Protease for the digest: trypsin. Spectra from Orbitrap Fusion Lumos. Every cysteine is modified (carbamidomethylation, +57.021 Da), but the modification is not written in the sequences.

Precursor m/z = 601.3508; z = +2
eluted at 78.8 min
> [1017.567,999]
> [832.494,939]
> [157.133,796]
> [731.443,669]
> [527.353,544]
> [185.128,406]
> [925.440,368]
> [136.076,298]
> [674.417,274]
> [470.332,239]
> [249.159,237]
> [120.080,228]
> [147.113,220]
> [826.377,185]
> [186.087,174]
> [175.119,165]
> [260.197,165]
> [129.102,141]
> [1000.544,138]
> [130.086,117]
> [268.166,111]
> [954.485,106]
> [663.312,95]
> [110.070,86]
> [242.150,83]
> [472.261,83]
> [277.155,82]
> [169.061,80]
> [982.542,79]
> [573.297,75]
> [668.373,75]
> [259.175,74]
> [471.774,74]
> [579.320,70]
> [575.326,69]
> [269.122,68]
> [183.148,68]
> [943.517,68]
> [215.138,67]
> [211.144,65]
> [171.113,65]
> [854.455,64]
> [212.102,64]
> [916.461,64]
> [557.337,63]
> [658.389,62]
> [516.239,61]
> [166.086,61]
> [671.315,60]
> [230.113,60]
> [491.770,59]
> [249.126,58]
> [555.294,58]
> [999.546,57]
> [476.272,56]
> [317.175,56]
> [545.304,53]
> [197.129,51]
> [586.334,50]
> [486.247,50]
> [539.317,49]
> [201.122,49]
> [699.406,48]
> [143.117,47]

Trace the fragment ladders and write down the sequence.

From precursor m/z 601.3508 and charge 2+, the neutral mass comes to 1200.687 Da.

Starting from water plus a proton (19.018), the y series reads from the C-terminus:
y1 147.113: +128.095 = K
y2 260.197: +113.084 = L/I
y4 470.332: +210.135 = a mass that would fit L/I + P
y5 527.353: +57.021 = G
y6 674.417: +147.064 = F
y7 731.443: +57.026 = G
y8 832.494: +101.051 = T
y10 1017.567: +185.073 = a mass that would fit A + N, or G + Q
The whole peptide (MH+) lies 184.13 above the last y ion, matching a mass that would fit A + L/I

Reading the b ions from the N-terminus, with a proton (1.007) as the start:
b2 185.128: +184.121 = a mass that would fit A + L/I
b3 242.150: +57.022 = G

Joining the ladders at b 242.150 and y 832.494: 128.06 = Q

That gives (184.121 Da)GQTGFG(210.135 Da)LK; these steps do not settle the rest. Any L could be I.

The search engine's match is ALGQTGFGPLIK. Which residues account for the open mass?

Gap 184.121 -> AL (184.121)
Gap 210.135 -> PL (210.137)
Its calculated mass is 1200.687 Da, and the precursor gives 1200.687.

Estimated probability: 0.99
What each peak is: 1017.567 is y10+; 832.494 is y8+; 157.133 is a2+; 731.443 is y7+; 527.353 is y5+; 185.128 is b2+; 674.417 is y6+; 470.332 is y4+; 120.080 is immonium F; 147.113 is y1+; 186.087 is int GQ; 260.197 is y2+; 129.102 is y1-H2O+; 1000.544 is y10-NH3+; 130.086 is y1-NH3+; 268.166 is int GPL; 242.150 is b3+; 472.261 is y9-NH3++; 471.774 is y9-H2O++; 183.148 is int PL-CO; 943.517 is y9-NH3+; 211.144 is int PL; 171.113 is int LG; 212.102 is int QT-H2O; 230.113 is int QT; 143.117 is int LG-CO